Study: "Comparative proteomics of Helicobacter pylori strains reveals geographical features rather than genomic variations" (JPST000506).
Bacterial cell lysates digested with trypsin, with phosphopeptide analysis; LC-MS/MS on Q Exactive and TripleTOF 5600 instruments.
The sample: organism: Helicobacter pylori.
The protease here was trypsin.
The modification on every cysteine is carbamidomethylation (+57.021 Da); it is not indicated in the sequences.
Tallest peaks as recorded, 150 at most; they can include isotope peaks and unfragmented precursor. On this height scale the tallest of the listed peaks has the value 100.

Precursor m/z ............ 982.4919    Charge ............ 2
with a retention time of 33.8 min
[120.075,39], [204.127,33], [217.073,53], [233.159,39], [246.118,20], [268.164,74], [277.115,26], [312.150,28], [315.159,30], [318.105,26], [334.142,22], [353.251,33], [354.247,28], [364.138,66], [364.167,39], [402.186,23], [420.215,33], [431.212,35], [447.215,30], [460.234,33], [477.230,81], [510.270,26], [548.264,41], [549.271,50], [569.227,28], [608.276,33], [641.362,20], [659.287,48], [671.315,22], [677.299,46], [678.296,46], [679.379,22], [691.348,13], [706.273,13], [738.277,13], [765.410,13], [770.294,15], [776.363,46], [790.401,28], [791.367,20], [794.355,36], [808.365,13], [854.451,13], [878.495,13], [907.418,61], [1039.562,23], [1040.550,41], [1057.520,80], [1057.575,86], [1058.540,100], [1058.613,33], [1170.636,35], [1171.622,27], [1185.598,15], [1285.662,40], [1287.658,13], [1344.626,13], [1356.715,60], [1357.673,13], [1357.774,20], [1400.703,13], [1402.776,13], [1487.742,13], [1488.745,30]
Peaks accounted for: y2 +GK 204.127, y4 +SE 420.215, y6 +GA 548.264, y7 +E 677.299, y8 +I 790.401, y11 +PGI 1057.575, y12 +I 1170.636, y13 +D 1285.662, y14 +A 1356.715, y15 +M 1487.742, b3 +SEF 364.138, b4 +L 477.230, b5 +M 608.276, b7 +AD 794.355, b8 +I 907.418, b12 1287.658, y3-H2O 315.159, y4-H2O 402.186, y7-H2O 659.287, y11-H2O 1039.562, y11-NH3 1040.550, int IPG 268.164, int EF 277.115, y12 M+1 1171.622
Sequence: SEFLMADIPGIIEGASEGK (0.99)
PTMs: none | Calculated mass: 1962.9608 Da | Error: +4.3 ppm | Matched intensity: 47% | Backbone bonds with an ion: 11 of 18 | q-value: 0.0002 | Protein's organism: Helicobacter pylori | Precursor neutral mass: 1962.969 Da